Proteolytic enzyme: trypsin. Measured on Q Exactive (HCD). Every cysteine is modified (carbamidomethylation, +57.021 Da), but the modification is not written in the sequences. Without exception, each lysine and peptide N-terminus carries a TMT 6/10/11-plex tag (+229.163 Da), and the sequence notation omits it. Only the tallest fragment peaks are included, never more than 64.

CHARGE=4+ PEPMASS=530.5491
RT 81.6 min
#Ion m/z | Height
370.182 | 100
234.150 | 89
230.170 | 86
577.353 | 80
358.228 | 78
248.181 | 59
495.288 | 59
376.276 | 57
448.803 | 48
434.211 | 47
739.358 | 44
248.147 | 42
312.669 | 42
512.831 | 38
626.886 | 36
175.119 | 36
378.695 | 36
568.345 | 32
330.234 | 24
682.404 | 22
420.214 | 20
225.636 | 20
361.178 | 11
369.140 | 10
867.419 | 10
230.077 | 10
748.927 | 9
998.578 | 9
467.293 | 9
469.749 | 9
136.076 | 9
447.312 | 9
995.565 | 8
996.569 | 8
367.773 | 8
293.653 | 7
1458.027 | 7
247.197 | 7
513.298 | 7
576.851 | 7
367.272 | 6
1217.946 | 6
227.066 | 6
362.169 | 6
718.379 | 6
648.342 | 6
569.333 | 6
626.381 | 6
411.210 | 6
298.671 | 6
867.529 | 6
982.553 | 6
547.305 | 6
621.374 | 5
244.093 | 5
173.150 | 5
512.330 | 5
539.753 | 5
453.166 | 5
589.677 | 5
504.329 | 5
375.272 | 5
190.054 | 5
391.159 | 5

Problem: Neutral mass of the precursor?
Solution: 2118.167 Da; that is (m/z − 1.00728) times 4.

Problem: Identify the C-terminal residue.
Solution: Lysine, K.

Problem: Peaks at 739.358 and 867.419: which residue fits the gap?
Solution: A gap of 128.061 fits glutamine (Q), residue mass 128.059.

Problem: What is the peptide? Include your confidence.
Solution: QHEDQVEQYKK - 99%

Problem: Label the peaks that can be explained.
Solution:
* 370.182 = b4++
* 230.170 = tag ion
* 577.353 = y5++
* 358.228 = b1+
* 495.288 = b2+
* 376.276 = y1+
* 448.803 = y3++
* 434.211 = b5++
* 739.358 = b4+
* 248.147 = b2++
* 312.669 = b3++
* 512.831 = y4++
* 626.886 = y6++
* 568.345 = y5-H2O++
* 330.234 = a1+
* 682.404 = y7-NH3++
* 361.178 = b4-H2O++
* 867.419 = b5+
* 467.293 = a2+
* 136.076 = imm. Y
* 367.272 = y2++
* 244.093 = DQ internal
* 539.753 = b7-NH3++